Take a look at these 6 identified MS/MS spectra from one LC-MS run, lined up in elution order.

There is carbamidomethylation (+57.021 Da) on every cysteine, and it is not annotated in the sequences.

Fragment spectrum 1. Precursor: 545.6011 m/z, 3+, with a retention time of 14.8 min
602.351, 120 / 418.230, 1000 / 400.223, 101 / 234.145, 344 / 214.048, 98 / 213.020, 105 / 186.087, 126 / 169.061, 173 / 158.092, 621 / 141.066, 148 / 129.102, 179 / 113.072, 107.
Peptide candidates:
* NANSAHHDSVALPSSK	fairly confident
Mods: none; Elemental formula: C67H107N23O25; Precursor mass error: +0.4 ppm; Share of listed intensity explained: 85%; Bond coverage: 4 of 15
Peak assignments: y1-H2O = 129.102, a2 = 158.092, b2-NH3 = 169.061, b2 = 186.087, y2 = 234.145, y4-H2O = 400.223, y4 = 418.230, y6 = 602.351

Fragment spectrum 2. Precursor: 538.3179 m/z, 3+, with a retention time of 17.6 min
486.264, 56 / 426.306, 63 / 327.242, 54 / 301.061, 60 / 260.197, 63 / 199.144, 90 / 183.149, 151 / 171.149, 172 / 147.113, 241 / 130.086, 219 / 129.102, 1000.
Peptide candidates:
* KVVVQNEAGSKNVIK	fairly confident
Mods: none; Elemental formula: C70H125N21O22; Precursor mass error: +0.7 ppm; Share of listed intensity explained: 76%; Bond coverage: 4 of 14
Peak assignments: y1-H2O = 129.102, y1-NH3 = 130.086, y1 = 147.113, y2 = 260.197, b3 = 327.242, b4 = 426.306

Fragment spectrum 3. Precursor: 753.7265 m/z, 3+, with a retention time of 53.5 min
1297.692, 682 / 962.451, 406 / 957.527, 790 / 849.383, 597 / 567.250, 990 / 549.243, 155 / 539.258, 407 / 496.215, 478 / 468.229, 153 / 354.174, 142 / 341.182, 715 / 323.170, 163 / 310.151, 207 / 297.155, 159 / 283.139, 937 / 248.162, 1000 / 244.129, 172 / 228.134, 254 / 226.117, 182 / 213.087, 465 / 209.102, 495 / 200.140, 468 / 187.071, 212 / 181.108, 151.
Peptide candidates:
* ADATHAPGQIPDKPALEGLETK	fairly confident
Mods: none; Elemental formula: C98H159N27O34; Precursor mass error: +1.5 ppm; Share of listed intensity explained: 88%; Bond coverage: 7 of 21
Peak assignments: HA-CO internal = 181.108, b2 = 187.071, HA internal = 209.102, PD internal = 213.087, APG internal = 226.117, DK internal = 244.129, y2 = 248.162, PGQ internal = 283.139, ATH internal = 310.151, PDK internal = 341.182, APGQ internal = 354.174, b5 = 496.215, a6 = 539.258, b6-H2O = 549.243, b6 = 567.250, b9 = 849.383, y9 = 957.527, b10 = 962.451, y12 = 1297.692

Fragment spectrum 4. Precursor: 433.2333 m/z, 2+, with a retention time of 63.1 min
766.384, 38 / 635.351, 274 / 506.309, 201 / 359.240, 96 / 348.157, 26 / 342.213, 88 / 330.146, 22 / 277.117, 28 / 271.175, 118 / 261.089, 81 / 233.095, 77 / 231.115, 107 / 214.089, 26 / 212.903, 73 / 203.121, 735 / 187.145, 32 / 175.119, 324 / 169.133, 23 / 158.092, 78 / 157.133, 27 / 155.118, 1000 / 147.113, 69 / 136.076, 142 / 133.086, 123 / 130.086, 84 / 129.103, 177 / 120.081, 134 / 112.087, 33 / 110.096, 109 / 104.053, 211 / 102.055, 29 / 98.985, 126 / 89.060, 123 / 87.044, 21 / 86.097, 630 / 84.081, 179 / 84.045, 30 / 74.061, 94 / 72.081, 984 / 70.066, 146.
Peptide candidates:
* VMEFALR	confident
Mods: none; Elemental formula: C39H64N10O10S; Precursor mass error: -0.8 ppm; Share of listed intensity explained: 63%; Bond coverage: 5 of 6
Peak assignments: imm V = 72.081, imm E-H2O = 84.045, imm L/I = 86.097, imm E = 102.055, imm M = 104.053, imm R-NH3 = 112.087, imm F = 120.081, y1-NH3 = 158.092, y1 = 175.119, a2 = 203.121, b2 = 231.115, ME-CO internal = 233.095, ME internal = 261.089, y2-NH3 = 271.175, EF internal = 277.117, EFA-H2O internal = 330.146, y3-NH3 = 342.213, EFA internal = 348.157, y3 = 359.240, y4 = 506.309, y5 = 635.351, y6 = 766.384

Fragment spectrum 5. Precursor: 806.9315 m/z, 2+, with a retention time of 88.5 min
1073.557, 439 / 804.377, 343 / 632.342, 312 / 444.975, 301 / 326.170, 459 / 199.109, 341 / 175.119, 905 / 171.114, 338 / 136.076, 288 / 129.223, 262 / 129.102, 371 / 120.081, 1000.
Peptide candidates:
* TPIDLGLVGDVGETAR	fairly confident
Mods: none; Elemental formula: C69H117N19O25; Precursor mass error: +1.0 ppm; Share of listed intensity explained: 59%; Bond coverage: 5 of 15
Peak assignments: a2 = 171.114, y1 = 175.119, b2 = 199.109, PID internal = 326.170, y6 = 632.342, y8 = 804.377, y11 = 1073.557

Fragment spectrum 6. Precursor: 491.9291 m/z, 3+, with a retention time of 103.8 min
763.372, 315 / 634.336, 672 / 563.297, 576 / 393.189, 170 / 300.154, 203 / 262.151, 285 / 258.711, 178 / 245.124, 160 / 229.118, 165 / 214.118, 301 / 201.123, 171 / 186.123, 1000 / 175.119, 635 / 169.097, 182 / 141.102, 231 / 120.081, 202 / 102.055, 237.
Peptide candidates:
* NVADLVVEAGLMSR	confident
Mods: none; Elemental formula: C62H108N18O21S; Precursor mass error: -0.2 ppm; Share of listed intensity explained: 86%; Bond coverage: 7 of 13
Peak assignments: imm E = 102.055, y1 = 175.119, a2 = 186.123, DL-CO internal = 201.123, b2 = 214.118, DL internal = 229.118, y2-NH3 = 245.124, y2 = 262.151, ADL internal = 300.154, y3 = 393.189, y5 = 563.297, y6 = 634.336, y7 = 763.372

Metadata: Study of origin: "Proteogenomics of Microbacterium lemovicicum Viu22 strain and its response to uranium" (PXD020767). Sample species: Microbacterium sp. LEw-1055. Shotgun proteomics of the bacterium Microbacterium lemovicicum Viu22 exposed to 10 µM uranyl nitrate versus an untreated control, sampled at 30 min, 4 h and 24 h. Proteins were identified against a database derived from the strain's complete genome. Experimental condition: strain: Viu22. Cleaved with trypsin. The mass spectrometer was Q Exactive HF.